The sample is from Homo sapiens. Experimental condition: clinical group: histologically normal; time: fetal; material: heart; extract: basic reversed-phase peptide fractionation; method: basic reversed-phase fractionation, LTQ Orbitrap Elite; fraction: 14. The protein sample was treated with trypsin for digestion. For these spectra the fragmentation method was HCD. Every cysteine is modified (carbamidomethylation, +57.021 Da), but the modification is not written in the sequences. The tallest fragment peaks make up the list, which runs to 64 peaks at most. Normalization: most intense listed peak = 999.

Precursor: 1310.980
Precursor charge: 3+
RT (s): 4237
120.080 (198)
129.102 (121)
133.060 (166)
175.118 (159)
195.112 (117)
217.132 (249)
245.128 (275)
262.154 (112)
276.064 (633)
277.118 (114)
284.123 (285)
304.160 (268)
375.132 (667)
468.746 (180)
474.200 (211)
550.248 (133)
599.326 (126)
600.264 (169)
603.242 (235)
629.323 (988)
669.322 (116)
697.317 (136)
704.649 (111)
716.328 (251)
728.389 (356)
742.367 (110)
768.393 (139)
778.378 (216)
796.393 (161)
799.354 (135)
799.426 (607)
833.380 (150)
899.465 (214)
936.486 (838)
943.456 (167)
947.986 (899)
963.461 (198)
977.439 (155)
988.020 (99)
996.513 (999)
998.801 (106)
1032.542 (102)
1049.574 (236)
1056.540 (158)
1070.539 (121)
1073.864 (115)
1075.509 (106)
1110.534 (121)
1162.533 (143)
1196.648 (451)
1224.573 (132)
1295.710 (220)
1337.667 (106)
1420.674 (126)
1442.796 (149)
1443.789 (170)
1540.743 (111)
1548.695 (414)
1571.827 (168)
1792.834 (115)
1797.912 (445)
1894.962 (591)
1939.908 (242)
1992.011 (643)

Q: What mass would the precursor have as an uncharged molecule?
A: 3929.918 Da, calculated as (m/z − 1.00728) × 3.

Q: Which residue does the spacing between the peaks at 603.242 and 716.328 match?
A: Between the peaks lies a gap of 113.086, matching leucine or isoleucine (L/I), for which the residue mass is 113.084.

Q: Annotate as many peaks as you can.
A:
ion	m/z
y(1) +R	175.118
y(2) +E	304.160
y(5) +PVE	629.323
y(6) +V	728.389
y(7) +A	799.426
y(8) +H	936.486
y(8) 2+	468.746
y(9) +I	1049.574
y(10) +F	1196.648
y(11) +V	1295.710
y(13) +EF	1571.827
y(15) +PE	1797.912
y(15) 2+	899.465
y(16) +P	1894.962
y(16) 2+	947.986
y(17) +P	1992.011
y(17) 2+	996.513
b(2) +N[Deamidated]C	276.064
b(3) +V	375.132
b(4) +V	474.200
b(5) +E	603.242
b(6) +L	716.328
b(8) +NF	977.439
b(13)	1548.695
b(15) +PF	1792.834
b(16) +F	1939.908
y(9)-NH3	1032.542
int PP	195.112
int PF-CO	217.132
int PF	245.128
int EF	277.118
int PPPEE	550.248
int PPEEF	600.264
int PPPEEF	697.317
imm F	120.080

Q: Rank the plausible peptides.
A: N[Deamidated]CVVELNFGQKEEPFFPPPEEFVFIHAVPVEER
Match probability: 0.99

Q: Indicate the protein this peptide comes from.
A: Heterogeneous nuclear ribonucleoprotein U-like protein 2 (HNRNPUL2, Q1KMD3), residues 407 to 439.

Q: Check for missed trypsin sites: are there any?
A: Total missed: 1 (after K11).

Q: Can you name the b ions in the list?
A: b2, b3, b4, b5, b6, b8, b13, b15 and b16.

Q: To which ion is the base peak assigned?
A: Ion: y(17) 2+. m/z: 996.513. Corresponds to the last 17 residues (PPPEEFVFIHAVPVEER), charge 2+.